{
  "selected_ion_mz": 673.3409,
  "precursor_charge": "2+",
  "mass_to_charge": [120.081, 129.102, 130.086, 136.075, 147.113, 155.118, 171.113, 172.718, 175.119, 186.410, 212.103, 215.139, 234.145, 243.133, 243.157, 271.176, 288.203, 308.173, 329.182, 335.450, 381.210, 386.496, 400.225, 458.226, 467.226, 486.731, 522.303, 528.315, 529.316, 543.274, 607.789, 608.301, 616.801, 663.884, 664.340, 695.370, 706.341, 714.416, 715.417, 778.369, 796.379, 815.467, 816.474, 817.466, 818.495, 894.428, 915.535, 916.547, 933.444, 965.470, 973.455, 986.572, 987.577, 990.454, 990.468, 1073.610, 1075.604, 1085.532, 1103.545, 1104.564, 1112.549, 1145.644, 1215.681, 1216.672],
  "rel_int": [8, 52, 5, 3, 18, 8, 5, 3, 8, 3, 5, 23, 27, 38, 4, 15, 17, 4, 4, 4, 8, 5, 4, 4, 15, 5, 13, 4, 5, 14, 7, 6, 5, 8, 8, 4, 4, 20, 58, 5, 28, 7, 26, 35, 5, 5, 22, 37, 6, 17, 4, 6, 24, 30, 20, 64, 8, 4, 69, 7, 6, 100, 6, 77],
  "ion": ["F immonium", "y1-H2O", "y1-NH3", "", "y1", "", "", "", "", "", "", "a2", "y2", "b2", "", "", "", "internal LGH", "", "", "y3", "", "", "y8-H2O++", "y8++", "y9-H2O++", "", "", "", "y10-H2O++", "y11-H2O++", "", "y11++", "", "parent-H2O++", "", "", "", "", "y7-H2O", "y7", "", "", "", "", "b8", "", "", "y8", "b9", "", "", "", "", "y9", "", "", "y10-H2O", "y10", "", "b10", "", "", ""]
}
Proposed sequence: IELGHTNEAFSK
Match probability: 0.99
Alternatives: -
Mass error: -0.1 ppm
Intensity explained: 38%
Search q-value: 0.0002
From protein: Probable RNA-binding protein CG14230 (LOC113495090, A0A7E5VMD2)
Location: 134-145
Taxon: Trichoplusia ni
Order taken from the database: T6-E8

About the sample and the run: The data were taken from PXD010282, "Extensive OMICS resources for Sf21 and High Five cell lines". Species in the dataset: Spodoptera frugiperda and Trichoplusia ni. The sample: strain: High Five; material: cells; extract: tryptic peptides, high pH reversed-phase prefractionated; method: MaxQuant Andromeda peak list, HCD FTMS. Protease used: trypsin. These are deconvoluted peaks, so an ion of higher charge, the precursor included, can appear at its 1+ m/z.